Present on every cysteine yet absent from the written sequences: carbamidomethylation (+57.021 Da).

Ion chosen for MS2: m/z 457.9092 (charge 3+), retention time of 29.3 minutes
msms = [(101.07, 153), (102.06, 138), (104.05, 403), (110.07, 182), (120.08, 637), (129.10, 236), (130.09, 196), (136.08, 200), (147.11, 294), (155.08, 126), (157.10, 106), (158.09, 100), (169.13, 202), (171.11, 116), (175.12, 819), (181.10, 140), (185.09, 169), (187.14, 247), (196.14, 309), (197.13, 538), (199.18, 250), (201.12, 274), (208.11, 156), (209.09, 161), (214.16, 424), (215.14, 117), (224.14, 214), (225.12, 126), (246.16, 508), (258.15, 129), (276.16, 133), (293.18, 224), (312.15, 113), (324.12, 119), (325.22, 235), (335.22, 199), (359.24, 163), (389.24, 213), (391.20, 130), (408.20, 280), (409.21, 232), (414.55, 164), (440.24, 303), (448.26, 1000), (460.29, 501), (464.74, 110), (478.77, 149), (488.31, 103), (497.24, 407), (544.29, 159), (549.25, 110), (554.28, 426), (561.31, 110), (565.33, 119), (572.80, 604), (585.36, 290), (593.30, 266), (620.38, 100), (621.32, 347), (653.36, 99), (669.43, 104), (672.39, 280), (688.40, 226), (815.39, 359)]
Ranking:
1. QLTTLGGFNGHAR: 0.99
Modifications: none
Formula: C59H94N20O18
Calculated monoisotopic mass: 1370.7055 Da
Precursor error: +0.2 ppm
Measured neutral mass: 1370.706 Da
Ions assigned:
101.07: a1
110.07: immonium H
120.08: immonium F
158.09: y1-NH3
175.12: y1
214.16: a2
224.14: b2-H2O
225.12: b2-NH3
246.16: y2
408.20: y8²⁺
440.24: y4
464.74: y9²⁺
554.28: y5
653.36: b7-H2O
815.39: y8
Likely co-fragmented peptide: QLSPVLEK [z=2] - y1 147.11, y2 276.16, y3 389.24, y4 488.31, y5 585.36, y6 672.39

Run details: Derived from Frankia alni ACN14a. Sample details: strain: ACN14a. Peptides were generated by digestion with trypsin. Recorded on Q Exactive.